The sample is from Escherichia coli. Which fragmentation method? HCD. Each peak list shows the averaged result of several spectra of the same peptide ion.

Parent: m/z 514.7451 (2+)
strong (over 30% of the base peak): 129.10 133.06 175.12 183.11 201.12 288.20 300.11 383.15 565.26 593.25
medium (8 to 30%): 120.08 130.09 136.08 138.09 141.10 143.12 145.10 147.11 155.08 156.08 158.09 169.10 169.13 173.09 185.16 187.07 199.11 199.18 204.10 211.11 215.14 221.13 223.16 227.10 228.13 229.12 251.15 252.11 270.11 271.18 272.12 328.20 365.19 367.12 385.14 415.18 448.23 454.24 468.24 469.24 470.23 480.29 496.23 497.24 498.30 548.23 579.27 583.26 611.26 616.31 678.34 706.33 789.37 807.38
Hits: {"EVMNHITAN": "99%"}
Calculated monoisotopic mass: 1027.4757 Da | Intensity explained: 30% | Bonds covered: 4 of 8 | Species: Escherichia coli | Residues the ladder does not order: E1-V2, M3-H5, I6-T7
Peak labels: 133.06: y1+, 187.07: y2-NH3+, 201.12: a2+, 204.10: y2+, 211.11: b2-H2O+, 229.12: b2+, 365.19: int. NHI, 383.15: int. MNH, 496.23: int. MNHI, 583.26: a5+, 593.25: b5-H2O+, 611.26: b5+, 706.33: b6-H2O+, 807.38: b7-H2O+